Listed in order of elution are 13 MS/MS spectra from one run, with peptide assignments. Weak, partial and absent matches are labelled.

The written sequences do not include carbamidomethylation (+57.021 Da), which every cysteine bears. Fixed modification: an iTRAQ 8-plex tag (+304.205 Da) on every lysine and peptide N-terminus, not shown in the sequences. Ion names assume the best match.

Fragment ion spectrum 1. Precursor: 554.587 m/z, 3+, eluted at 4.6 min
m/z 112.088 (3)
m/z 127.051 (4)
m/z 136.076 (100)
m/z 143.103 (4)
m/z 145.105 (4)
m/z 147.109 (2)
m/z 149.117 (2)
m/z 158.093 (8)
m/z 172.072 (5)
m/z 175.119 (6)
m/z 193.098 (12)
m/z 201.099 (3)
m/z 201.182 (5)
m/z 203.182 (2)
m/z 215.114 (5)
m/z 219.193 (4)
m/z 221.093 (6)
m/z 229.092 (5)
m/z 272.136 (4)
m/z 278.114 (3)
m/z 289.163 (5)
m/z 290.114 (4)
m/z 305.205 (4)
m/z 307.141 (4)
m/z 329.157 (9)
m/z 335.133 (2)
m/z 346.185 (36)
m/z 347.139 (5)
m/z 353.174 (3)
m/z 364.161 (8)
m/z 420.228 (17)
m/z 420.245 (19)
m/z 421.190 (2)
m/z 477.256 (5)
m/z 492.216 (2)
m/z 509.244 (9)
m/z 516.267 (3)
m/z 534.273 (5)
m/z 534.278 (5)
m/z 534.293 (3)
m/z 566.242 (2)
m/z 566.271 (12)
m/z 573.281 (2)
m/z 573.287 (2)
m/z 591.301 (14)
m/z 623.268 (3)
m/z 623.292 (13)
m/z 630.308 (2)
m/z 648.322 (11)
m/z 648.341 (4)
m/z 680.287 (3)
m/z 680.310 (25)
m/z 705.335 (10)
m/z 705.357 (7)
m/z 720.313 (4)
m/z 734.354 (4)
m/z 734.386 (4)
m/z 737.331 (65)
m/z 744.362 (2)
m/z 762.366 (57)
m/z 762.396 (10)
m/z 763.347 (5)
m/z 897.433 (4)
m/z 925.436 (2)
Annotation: R-NH3 immonium = 112.09; Y immonium = 136.08; y1-NH3 = 158.09; GGG internal = 172.07; y1 = 175.12; GY-CO internal = 193.10; y2-NH3 = 215.11; GY internal = 221.09; GGGG internal = 229.09; y3-NH3 = 272.14; GGY internal = 278.11; y3 = 289.16; y4-NH3 = 329.16; GGGY internal = 335.13; y4 = 346.19; b1 = 420.25; b2 = 477.26; y5-NH3 = 492.22; y5 = 509.24; b3-H2O = 516.27; b3 = 534.28; y6 = 566.27; b4-H2O = 573.29; b4 = 591.30; y7 = 623.29; b5-H2O = 630.31; b5 = 648.32; y8 = 680.31; b6 = 705.36; y9-NH3 = 720.31; y9 = 737.33; b7-H2O = 744.36; b7 = 762.37; a8 = 897.43; b8 = 925.44
Peptide candidates:
1. N(deam)GGGGGGYGGGGYGGGR (prob. 99%)
Calculated monoisotopic mass: 1660.7497 Da

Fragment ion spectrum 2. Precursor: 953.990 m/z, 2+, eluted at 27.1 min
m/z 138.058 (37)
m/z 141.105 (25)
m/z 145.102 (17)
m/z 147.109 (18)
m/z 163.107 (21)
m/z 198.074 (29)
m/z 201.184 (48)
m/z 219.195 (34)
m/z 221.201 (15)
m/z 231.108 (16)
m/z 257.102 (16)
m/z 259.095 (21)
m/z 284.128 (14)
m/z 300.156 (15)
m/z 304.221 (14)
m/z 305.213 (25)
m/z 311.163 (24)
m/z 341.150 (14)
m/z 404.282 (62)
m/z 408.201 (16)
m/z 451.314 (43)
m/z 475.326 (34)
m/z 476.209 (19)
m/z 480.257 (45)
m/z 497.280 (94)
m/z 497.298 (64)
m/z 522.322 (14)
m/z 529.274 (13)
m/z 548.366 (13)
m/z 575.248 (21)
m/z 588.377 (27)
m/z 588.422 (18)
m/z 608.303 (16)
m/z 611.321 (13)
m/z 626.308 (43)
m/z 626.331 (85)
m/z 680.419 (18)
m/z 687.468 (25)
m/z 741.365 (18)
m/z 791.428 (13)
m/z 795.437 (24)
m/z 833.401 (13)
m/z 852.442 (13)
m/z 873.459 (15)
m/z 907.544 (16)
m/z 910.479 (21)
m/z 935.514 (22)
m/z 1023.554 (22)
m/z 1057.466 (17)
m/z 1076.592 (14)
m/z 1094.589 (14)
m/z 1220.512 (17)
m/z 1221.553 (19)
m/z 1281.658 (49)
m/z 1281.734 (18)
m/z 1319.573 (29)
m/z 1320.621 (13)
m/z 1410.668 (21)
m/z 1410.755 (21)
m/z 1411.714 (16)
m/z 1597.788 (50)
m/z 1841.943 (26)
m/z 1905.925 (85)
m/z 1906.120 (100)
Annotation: tag ion = 305.21; b1 = 404.28; b2 = 475.33; y5-NH3 = 480.26; y5 = 497.28; y6-H2O = 608.30; y6 = 626.33; b4 = 687.47; y7 = 741.37; b6 = 907.54; y10 = 1057.47; y11 = 1220.51; b9 = 1281.66
Peptide candidates:
1. VALVYGQMN(deam)EPPGAR (prob. 98%)
Calculated monoisotopic mass: 1905.9925 Da

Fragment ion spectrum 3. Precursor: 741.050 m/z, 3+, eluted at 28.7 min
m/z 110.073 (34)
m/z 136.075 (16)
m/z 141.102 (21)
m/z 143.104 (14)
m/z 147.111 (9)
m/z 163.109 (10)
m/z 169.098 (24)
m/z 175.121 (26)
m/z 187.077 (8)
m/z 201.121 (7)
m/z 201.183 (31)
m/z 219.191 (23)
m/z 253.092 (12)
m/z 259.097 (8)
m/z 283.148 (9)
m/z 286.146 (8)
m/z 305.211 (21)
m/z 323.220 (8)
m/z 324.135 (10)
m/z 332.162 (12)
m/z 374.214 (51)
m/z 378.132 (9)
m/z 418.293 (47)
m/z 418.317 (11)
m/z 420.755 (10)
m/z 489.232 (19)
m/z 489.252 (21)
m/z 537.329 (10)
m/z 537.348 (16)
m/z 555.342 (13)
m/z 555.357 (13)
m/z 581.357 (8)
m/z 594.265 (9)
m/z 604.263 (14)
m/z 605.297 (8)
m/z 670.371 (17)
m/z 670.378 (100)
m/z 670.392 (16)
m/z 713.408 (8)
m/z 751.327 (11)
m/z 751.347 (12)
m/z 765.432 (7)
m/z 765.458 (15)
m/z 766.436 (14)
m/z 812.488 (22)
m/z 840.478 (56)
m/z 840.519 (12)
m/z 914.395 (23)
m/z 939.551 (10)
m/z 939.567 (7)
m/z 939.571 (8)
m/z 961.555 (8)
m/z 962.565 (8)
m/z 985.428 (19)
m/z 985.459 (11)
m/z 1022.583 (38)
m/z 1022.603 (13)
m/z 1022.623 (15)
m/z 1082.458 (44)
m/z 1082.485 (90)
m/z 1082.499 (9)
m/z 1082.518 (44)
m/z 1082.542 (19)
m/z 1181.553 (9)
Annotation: H immonium = 110.07; Y immonium = 136.08; PA-CO internal = 141.10; PA internal = 169.10; y1 = 175.12; VT internal = 201.12; HD internal = 253.09; y2-NH3 = 286.15; tag ion = 305.21; y3 = 374.21; b1 = 418.29; b5^2 = 420.76; y4 = 489.23; b2-H2O = 537.35; b2 = 555.36; y5 = 604.26; b3 = 670.38; y6 = 751.33; a5 = 812.49; b5 = 840.48; y7 = 914.40; b6 = 939.55; y8 = 985.43; b7-H2O = 1022.60; y9 = 1082.49; y10 = 1181.55
Peptide candidates:
1. IHDAVVTVPAYFN(deam)DAQR (prob. 99%)
Calculated monoisotopic mass: 2220.1482 Da

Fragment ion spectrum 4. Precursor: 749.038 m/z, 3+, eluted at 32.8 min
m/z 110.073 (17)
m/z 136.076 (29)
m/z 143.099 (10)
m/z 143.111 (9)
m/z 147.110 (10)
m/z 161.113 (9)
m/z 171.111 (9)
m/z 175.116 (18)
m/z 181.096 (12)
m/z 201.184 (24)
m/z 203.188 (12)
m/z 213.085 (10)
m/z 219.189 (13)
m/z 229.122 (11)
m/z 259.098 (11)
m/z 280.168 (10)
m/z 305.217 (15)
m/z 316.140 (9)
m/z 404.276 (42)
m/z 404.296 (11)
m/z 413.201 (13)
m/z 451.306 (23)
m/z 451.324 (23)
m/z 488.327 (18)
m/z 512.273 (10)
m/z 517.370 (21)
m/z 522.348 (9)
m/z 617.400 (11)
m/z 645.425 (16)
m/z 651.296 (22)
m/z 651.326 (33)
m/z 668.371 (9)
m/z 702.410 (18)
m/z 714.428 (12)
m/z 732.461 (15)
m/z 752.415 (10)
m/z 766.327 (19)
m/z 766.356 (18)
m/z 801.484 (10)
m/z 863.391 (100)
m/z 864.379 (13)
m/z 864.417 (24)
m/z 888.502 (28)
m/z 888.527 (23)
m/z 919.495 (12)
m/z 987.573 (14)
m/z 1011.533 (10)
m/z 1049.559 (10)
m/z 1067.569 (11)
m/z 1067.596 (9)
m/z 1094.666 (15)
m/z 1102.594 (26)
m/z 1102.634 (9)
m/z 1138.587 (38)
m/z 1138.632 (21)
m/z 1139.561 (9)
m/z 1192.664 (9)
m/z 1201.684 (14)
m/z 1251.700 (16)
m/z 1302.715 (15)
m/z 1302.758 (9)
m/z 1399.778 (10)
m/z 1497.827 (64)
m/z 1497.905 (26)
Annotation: Y immonium = 136.08; y1 = 175.12; b1 = 404.28; b2 = 517.37; b3 = 645.43; y6 = 651.33; b4 = 732.46; y7 = 766.36; y8 = 863.39; b7-H2O = 1049.56; b7 = 1067.57; b8 = 1138.59; b9 = 1251.70
Peptide candidates:
1. VLQSYN(deam)GAIMPN(deam)GGQSFR (prob. 95%)
Calculated monoisotopic mass: 2244.1152 Da

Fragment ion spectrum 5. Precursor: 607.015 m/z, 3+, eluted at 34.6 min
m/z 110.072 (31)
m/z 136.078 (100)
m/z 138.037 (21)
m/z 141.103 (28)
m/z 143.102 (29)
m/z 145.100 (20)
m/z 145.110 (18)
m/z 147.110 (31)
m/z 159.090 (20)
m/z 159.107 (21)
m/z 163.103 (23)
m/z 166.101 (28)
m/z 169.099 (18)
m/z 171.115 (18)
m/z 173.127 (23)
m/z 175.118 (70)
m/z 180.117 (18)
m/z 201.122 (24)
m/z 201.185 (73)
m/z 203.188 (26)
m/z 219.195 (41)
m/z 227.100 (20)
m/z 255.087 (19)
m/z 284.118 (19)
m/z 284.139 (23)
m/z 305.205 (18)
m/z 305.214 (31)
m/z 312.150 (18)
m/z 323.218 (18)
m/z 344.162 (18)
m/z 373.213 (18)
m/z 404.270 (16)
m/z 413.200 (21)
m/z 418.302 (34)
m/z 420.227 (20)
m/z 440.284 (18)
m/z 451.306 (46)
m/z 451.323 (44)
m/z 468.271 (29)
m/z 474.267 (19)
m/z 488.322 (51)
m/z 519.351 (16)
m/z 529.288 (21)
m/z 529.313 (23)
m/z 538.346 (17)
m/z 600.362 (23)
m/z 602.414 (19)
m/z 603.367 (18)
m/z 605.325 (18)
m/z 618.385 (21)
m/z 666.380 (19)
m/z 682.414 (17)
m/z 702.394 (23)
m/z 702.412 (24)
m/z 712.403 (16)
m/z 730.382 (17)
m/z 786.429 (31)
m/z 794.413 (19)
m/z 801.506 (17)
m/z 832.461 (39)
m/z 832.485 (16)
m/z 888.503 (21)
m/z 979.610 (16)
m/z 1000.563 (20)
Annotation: y1 = 175.12; tag ion = 305.21; y4 = 488.32; b3-H2O = 600.36; b3 = 618.39; y6 = 702.41; b5 = 832.46; y8 = 888.50; b7-H2O = 1000.56
Peptide candidates:
1. VP(ox)TVDVSVVDLTVR (prob. 40%)

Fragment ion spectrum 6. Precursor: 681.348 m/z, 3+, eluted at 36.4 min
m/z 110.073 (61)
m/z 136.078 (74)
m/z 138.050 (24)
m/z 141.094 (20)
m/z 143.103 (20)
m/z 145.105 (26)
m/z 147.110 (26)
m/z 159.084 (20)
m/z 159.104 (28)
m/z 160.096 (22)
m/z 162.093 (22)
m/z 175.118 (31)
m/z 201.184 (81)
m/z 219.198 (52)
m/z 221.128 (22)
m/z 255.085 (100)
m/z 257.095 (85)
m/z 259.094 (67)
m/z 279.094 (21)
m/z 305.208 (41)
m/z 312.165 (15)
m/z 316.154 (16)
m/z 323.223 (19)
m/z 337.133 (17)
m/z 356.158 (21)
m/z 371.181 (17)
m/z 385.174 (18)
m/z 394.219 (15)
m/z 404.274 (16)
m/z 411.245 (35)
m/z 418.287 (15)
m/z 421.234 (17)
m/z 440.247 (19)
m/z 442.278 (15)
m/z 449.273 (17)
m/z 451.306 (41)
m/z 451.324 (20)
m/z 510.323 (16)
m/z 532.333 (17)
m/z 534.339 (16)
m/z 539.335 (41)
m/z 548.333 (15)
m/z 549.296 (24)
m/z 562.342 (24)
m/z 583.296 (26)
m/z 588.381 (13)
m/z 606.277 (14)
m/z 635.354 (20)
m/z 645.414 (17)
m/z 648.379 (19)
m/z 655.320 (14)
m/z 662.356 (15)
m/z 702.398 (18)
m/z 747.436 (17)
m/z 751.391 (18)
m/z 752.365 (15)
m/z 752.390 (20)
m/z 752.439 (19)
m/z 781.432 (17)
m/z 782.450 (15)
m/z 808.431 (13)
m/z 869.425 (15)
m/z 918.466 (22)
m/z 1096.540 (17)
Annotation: Y immonium = 136.08; y1 = 175.12; y4 = 442.28; y5 = 539.34; b2 = 549.30; b3 = 648.38; y6 = 702.40; b4 = 747.44; y8 = 918.47
Peptide candidates:
1. PM(ox)VVETFSEYPPLGR (prob. 75%)
2. P(ox)MVVETFSEYPPLGR (prob. 10%)

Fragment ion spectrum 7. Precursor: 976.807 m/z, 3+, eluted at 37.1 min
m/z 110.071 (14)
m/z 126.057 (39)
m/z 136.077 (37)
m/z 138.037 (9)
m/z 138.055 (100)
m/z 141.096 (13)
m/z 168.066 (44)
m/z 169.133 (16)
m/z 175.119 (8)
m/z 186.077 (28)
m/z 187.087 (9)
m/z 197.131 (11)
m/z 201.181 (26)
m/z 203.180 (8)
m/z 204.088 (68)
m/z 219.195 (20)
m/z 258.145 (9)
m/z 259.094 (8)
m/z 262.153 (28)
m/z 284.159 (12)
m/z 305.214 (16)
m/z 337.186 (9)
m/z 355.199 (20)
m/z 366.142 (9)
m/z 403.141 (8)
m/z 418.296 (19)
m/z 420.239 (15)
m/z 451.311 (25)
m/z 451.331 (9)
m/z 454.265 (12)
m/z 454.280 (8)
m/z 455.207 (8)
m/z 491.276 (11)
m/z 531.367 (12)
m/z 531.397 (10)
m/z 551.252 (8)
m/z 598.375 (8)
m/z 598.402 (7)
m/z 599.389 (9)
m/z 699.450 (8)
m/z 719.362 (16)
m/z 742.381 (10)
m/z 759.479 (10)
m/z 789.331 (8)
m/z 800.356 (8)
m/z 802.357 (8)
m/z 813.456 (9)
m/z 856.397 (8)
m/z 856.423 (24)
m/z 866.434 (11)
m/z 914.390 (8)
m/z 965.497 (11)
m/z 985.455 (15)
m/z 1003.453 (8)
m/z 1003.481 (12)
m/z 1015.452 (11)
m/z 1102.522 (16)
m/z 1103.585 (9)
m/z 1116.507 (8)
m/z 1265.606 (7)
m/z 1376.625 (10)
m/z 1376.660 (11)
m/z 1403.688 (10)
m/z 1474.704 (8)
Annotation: H immonium = 110.07; Y immonium = 136.08; y1 = 175.12; y2 = 262.15; tag ion = 305.21; b1 = 418.30; b4 = 759.48; y6 = 800.36; y7 = 914.39; y8 = 1015.45; y9 = 1116.51; y11 = 1376.66
Peptide candidates:
1. IIIDSNNNPEHFLTTNPYYDSR picked at isotope +1 (prob. 30%)
2. IIIDSNN(deam)NPEHFLTTNPYYDSR (prob. 20%)
3. IIIDSN(deam)NNPEHFLTTNPYYDSR (prob. 10%)
4. IIIDSNNN(deam)PEHFLTTNPYYDSR (prob. 5%)

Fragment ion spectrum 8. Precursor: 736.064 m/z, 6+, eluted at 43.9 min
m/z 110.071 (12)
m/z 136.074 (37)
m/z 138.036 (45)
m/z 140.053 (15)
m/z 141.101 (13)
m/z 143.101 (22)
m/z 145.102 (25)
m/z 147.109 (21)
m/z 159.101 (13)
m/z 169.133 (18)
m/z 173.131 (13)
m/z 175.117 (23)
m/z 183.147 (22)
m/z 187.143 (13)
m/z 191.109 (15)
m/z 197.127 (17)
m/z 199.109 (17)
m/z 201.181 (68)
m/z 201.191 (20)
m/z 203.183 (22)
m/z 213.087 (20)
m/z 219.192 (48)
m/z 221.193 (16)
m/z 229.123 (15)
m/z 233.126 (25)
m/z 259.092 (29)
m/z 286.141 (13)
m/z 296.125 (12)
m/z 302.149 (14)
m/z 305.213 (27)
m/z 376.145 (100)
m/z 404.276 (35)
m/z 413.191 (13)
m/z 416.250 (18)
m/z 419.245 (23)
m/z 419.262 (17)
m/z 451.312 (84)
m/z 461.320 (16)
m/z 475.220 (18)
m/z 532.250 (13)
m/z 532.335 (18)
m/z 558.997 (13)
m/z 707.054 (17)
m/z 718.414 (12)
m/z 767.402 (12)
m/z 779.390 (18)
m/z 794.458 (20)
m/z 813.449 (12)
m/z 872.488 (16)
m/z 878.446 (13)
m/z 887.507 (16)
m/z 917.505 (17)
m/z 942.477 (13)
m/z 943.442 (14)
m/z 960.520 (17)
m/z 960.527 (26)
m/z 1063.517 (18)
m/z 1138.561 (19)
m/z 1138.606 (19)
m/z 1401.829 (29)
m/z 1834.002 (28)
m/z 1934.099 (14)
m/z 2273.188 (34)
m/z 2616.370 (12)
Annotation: Y immonium = 136.07; PGF internal = 302.15; tag ion = 305.21; PYD internal = 376.15; y1 = 451.31; b1 = 461.32; b14^3 = 707.05; y4 = 794.46; b5 = 872.49; b11^2 = 917.51; y18-NH3^2 = 1138.61; b7 = 1401.83; b11 = 1834.00; b16-H2O = 2273.19; b19-H2O = 2616.37
Peptide candidates:
1. RQPEGPKPGFMVEGATLETVTPIPYDVVN(deam)DLK (prob. 30%)

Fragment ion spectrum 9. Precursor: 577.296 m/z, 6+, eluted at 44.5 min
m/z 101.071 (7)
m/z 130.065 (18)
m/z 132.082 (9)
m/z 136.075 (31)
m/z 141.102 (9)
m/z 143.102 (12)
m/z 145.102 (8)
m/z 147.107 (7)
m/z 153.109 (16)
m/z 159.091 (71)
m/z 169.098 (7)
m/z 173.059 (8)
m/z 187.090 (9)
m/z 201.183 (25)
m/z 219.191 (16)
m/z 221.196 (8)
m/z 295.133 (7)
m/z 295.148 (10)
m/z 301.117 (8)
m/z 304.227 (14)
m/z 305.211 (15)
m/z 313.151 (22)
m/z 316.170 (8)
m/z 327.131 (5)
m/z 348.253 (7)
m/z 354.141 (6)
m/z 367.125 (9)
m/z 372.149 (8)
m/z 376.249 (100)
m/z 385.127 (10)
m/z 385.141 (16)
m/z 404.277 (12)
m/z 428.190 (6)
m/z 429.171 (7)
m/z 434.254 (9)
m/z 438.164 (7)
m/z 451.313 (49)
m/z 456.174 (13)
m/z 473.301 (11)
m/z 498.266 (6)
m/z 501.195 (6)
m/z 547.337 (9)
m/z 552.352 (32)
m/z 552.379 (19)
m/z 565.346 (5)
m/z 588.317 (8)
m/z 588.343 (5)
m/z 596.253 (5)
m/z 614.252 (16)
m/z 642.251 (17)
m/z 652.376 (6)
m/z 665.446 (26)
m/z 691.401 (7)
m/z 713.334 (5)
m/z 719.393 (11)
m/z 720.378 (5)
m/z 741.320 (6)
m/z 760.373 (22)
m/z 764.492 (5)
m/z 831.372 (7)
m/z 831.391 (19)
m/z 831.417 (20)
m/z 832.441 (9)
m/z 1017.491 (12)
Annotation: Q immonium = 101.07; Y immonium = 136.08; W immonium = 159.09; tag ion = 305.21; PSQ internal = 313.15; a1 = 348.25; AN(deam)GQ internal = 372.15; b1 = 376.25; N(deam)GQQ internal = 429.17; y1 = 451.31; PN(deam)GDA internal = 456.17; b2 = 473.30; PN(deam)GDAW internal = 642.25; y3 = 665.45; b5 = 760.37; b6 = 831.42; b7 = 1017.49
Peptide candidates:
1. APN(deam)GDAWVEAN(deam)GQQYSPSQIGAFVLTK (prob. 55%)
2. APN(deam)GDAWVEANGQQYSPSQIGAFVLTK picked at isotope +1 (prob. 20%)

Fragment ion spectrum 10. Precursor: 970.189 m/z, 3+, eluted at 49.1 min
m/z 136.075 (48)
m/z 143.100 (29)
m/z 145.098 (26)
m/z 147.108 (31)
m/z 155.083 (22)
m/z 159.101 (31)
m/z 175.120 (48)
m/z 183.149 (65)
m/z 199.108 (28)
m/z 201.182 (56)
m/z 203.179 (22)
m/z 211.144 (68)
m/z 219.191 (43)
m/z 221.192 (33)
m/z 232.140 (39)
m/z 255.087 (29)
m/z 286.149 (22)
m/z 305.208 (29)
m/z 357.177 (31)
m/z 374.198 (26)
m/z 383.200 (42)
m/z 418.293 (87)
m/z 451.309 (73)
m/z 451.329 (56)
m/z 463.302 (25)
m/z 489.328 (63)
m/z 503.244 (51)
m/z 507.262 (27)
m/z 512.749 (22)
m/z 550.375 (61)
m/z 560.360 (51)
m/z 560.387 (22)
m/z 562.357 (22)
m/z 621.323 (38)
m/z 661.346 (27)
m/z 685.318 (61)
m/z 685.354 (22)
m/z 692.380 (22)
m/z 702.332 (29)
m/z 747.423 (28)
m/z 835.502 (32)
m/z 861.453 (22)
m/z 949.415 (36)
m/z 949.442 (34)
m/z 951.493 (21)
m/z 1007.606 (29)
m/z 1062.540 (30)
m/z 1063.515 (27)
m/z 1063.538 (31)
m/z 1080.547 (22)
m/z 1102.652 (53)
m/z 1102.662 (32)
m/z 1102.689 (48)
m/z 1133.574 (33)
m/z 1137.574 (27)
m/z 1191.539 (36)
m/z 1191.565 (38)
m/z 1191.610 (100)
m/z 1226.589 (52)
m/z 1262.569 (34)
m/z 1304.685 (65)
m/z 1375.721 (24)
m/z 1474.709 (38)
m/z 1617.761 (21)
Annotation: none made
Peptide candidates: not identified

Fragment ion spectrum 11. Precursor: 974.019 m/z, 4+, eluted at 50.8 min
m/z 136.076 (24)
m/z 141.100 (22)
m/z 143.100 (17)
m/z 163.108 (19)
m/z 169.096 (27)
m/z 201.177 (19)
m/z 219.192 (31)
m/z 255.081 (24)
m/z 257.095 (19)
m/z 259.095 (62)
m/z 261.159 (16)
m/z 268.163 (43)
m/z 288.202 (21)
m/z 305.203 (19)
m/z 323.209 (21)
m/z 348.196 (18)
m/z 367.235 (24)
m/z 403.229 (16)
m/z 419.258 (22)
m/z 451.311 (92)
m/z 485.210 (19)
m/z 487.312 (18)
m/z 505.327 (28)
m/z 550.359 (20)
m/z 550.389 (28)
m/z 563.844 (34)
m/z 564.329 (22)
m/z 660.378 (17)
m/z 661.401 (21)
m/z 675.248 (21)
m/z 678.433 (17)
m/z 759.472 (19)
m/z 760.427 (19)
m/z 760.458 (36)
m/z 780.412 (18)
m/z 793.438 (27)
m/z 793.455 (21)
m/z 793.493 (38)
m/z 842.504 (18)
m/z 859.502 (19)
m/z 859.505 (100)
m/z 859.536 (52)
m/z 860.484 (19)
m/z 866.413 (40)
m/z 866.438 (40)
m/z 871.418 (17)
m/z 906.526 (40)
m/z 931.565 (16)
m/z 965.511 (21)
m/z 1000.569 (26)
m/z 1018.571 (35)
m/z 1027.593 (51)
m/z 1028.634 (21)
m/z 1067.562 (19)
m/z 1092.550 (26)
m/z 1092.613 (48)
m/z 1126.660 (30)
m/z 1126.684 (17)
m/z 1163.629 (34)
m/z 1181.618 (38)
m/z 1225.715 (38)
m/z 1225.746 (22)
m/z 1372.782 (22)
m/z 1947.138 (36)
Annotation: AVP internal = 268.16; VPAV internal = 367.24; y1 = 451.31; b2-H2O = 487.31; b2 = 505.33; y2 = 550.39; y9^2 = 660.38; y3 = 678.43; b5 = 760.46; b6 = 859.51; b8 = 1027.59; y7 = 1092.61; b9 = 1126.68; b10 = 1225.75
Peptide candidates:
1. TVPSAVPAVVFLSGGQSEEEATLNLN(deam)AIN(deam)QVK (prob. 70%)

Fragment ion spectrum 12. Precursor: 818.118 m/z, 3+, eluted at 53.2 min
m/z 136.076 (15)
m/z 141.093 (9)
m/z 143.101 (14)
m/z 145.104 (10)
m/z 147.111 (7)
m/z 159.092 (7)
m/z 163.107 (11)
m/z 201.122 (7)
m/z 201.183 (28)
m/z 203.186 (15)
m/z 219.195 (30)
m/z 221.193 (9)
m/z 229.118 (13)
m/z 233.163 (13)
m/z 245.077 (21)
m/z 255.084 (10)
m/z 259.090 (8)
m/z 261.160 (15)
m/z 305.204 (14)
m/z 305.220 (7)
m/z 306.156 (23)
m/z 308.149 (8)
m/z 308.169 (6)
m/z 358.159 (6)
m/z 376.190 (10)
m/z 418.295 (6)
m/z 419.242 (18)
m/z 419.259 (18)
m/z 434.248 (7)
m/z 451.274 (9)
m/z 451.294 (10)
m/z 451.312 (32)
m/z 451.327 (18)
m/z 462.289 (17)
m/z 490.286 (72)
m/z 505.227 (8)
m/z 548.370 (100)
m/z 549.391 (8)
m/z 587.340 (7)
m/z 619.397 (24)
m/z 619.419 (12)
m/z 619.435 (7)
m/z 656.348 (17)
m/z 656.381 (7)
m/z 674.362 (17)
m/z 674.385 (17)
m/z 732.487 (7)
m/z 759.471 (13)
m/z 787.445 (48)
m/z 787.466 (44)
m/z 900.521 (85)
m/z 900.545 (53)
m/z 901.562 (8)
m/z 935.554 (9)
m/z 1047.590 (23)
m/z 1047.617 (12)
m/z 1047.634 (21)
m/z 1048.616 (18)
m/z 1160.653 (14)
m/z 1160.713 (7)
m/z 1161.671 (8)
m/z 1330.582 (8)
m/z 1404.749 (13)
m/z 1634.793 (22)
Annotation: IDE internal = 358.16; b1 = 419.26; y1 = 451.31; a2 = 462.29; b2 = 490.29; FIDE internal = 505.23; y2 = 548.37; b3 = 587.34; y3 = 619.42; b4 = 674.39; y4 = 732.49; a5 = 759.47; b5 = 787.47; b6 = 900.55; b7 = 1047.62; y7 = 1047.63; b7 isotope = 1048.62; b8 = 1160.71; b10 = 1404.75
Peptide candidates:
1. NAPSIIFIDEIDSIAPK picked at isotope +1 (prob. 40%)

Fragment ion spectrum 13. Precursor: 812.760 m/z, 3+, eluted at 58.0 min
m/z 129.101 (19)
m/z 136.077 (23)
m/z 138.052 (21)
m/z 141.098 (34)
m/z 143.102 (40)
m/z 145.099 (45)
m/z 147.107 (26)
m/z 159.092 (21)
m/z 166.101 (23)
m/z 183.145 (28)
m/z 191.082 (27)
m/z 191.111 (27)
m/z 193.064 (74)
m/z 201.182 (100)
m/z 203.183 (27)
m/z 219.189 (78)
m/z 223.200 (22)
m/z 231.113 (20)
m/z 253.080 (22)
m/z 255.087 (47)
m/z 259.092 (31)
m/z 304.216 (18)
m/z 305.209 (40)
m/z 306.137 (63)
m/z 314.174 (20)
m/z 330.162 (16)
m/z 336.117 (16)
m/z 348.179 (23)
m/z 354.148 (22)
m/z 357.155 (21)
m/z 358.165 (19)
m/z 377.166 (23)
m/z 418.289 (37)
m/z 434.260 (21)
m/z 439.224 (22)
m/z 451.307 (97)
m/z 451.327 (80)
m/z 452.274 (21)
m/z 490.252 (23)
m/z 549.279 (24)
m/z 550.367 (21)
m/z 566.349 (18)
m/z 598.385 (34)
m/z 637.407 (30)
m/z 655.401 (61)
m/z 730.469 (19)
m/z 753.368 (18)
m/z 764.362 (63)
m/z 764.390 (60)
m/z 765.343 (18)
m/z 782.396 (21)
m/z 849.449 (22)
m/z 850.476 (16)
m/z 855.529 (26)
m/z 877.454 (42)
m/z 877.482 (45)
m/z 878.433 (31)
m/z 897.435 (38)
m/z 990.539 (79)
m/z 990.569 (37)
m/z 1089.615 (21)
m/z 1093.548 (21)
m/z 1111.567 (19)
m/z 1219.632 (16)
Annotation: VET internal = 330.16; b1 = 434.26; y1 = 451.33; b2 = 549.28; y2 = 598.39; y3 = 655.40; b4 = 764.36; y5 = 855.53; b5 = 877.45; b6 = 990.54; b7 = 1089.62
Peptide candidates:
1. EN(deam)TNIIVETFDSLGFK (prob. 90%)
2. ENTN(deam)IIVETFDSLGFK (prob. 10%)
Calculated monoisotopic mass: 2435.3045 Da

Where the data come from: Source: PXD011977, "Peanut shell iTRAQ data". The sample is from Arachis hypogaea. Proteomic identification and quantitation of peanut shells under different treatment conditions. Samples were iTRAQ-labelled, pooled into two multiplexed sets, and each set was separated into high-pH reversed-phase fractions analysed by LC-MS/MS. Conditions of this sample: run type: fraction series; material: shell; extract: high-pH reversed-phase peptide fraction; itraq channels: mixed treatment conditions. Protein cleavage by trypsin. Instrument used: TripleTOF 5600.